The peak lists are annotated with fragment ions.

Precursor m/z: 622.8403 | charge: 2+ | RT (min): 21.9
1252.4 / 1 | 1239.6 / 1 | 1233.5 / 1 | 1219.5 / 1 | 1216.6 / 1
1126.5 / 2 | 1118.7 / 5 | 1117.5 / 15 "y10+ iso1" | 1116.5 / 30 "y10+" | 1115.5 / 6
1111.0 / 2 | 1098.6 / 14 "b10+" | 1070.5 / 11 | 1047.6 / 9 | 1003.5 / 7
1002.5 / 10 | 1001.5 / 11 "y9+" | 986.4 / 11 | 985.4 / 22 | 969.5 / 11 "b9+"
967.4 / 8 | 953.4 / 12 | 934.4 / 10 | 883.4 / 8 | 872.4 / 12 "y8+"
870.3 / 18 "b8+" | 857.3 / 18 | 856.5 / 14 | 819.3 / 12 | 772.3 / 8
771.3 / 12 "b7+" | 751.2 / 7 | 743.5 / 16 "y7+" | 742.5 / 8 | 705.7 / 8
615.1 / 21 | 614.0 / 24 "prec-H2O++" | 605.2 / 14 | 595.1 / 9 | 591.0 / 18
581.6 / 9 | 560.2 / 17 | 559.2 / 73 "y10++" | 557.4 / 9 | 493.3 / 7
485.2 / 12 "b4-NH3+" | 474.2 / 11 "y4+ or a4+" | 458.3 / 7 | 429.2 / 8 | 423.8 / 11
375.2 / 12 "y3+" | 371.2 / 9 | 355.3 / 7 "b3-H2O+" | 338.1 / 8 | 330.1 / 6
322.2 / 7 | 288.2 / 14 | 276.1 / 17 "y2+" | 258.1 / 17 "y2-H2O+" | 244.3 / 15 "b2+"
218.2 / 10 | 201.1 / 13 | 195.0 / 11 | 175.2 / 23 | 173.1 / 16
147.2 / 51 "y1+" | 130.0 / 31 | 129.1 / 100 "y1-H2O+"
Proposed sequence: KDEELGVVVEK
Conf.: 0.99
Modified residues: none | Molecular formula: C54H93N13O20 | Share of listed intensity explained: 50% | Bond coverage: 8 of 10

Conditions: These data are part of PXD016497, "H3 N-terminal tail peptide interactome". The sample comes from Xenopus laevis. Sample details: material: egg extract; extract: biotinylated H3.3 N-terminal tail peptide pull-down, streptavidin beads. enzyme=trypsin. Data were collected with HCD fragmentation on Orbitrap Fusion. Fragment m/z values are accurate only to about 0.5.